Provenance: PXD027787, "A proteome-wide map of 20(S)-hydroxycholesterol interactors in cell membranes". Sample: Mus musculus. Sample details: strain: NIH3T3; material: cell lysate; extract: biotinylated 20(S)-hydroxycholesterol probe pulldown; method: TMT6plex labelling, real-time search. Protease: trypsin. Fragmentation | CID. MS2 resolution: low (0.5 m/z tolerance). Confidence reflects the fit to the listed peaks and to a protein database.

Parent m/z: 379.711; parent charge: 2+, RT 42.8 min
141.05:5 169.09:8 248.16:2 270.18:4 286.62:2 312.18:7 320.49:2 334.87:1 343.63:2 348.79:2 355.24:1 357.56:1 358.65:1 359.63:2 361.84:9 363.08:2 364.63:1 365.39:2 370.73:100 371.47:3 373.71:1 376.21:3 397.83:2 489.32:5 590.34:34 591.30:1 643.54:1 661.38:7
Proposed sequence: [Acetyl]-AGVGAVSR - good
Modified residues: acetylation on the N-terminus
Chemical formula: C31H55N11O11
Matched intensity: 51%
Backbone bonds with an ion: 1 of 7
Organism: Mus musculus
Measured neutral mass: 757.407 Da
Assignments:
270.18	b3
370.73	precursor-H2O++
489.32	y5